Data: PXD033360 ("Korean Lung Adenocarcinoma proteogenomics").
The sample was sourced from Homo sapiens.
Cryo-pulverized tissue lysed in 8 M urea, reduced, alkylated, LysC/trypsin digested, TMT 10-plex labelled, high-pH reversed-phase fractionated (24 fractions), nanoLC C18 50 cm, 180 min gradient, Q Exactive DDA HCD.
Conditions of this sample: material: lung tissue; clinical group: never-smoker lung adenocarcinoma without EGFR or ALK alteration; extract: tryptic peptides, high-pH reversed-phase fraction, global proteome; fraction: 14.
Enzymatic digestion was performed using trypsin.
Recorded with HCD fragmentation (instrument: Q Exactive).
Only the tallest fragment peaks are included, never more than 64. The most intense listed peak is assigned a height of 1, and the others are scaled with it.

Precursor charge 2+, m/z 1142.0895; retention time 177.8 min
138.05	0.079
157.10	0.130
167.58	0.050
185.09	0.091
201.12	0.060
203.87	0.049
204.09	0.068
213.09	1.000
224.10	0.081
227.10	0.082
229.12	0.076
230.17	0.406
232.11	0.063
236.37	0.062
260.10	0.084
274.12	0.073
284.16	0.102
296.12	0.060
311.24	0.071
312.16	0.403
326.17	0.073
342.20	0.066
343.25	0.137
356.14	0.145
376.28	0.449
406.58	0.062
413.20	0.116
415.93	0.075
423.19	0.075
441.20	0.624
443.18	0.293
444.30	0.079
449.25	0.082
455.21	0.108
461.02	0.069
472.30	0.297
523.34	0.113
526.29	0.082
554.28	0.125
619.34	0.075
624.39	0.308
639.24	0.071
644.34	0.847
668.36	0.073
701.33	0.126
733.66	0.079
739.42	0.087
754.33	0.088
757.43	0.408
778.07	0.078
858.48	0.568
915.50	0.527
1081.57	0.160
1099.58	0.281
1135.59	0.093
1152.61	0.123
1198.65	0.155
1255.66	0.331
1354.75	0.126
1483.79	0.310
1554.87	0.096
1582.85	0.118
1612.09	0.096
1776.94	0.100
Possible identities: {"[TMT6plex]-LEGDLTGPSVGVEVPDVELE": "99%"}
Precursor mass error: -3.8 ppm
Source protein: Neuroblast differentiation-associated protein AHNAK (AHNAK, Q09666)
Organism: Homo sapiens
Cleavage: one end was not made by the enzyme
Order not shown by the fragments: G3-D4, P8-S9, P15-E20
Explained peaks:
VG internal 157.10
PS internal 185.09
DL-CO internal 201.12
PD internal 213.09
DL internal 229.12
whole tag 230.17
PSV internal 284.16
VPD internal 312.16
EVP internal 326.17
VEL internal 342.20
b1 343.25
EVPD internal 441.20
a2 444.30
b2 472.30
PDVEL internal 554.28
b4 644.34
y6 701.33
b5-H2O 739.42
b5 757.43
b6 858.48
b7 915.50
b9-H2O 1081.57
b9 1099.58
b10 1198.65
b11 1255.66
b12 1354.75
b13 1483.79
b14 1582.85
b16-H2O 1776.94